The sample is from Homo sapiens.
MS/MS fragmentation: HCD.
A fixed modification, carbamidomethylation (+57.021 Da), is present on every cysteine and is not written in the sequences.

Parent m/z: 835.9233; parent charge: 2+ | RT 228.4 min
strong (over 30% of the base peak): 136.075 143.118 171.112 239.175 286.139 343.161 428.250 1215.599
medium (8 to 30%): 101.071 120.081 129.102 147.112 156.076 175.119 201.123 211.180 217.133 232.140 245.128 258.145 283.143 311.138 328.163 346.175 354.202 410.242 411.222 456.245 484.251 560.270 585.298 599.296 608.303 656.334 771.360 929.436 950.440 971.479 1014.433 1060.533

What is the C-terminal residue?
Histidine [H].

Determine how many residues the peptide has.
It contains 16 residues.

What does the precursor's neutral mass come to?
Neutral mass = 2 × (m/z − 1.00728) = 1669.832 Da.

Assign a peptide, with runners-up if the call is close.
GLDGIPFTVDATSQIH
Reliability: 99%
Lower-ranked matches: none

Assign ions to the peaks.
- 101.071: imm Q
- 120.081: imm F
- 143.118: a2
- 156.076: y1
- 171.112: b2
- 201.123: int TV
- 217.133: int PF-CO
- 245.128: int PF
- 258.145: a3
- 286.139: b3
- 328.163: int PFT-H2O
- 343.161: b4
- 346.175: int PFT
- 428.250: a5
- 456.245: b5
- 484.251: y4
- 560.270: int PFTVD
- 585.298: y5
- 599.296: y11-H2O++
- 608.303: y11++
- 656.334: y6
- 771.360: y7
- 971.479: y9
- 1215.599: y11

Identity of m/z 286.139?
At m/z 286.139 the ion is b3, which denotes the first 3 residues (GLD), charge 1+.

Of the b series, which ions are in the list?
b2, b3, b4 and b5.

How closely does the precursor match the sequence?
Error in ppm: +0.5 (calculated m/z 835.9229).

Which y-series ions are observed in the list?
y1, y4, y5, y6, y7, y9 and y11.